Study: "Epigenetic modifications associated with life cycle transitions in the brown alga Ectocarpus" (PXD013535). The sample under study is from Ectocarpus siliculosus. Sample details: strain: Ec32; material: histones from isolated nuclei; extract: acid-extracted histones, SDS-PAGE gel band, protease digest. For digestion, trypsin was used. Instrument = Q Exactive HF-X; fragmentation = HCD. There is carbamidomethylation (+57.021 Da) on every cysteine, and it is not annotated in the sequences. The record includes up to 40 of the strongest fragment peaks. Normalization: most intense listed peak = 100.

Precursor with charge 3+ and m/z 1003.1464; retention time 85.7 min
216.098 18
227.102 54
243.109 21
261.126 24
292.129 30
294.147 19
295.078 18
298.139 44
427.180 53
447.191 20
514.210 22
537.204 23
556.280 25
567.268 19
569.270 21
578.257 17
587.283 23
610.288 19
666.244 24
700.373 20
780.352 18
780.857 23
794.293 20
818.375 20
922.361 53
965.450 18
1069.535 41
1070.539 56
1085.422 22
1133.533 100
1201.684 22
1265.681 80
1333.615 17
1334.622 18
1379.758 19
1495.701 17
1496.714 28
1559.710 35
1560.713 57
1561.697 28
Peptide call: LM[+15.9949]ADLQTELARLEAADAAEGAAATDTSQTG
Confidence in the match: weak
Precursor neutral mass: 3006.417 Da
Fragment annotation: [(261.13, "b2"), (447.19, "b4"), (780.35, "y8"), (965.45, "y29³⁺")]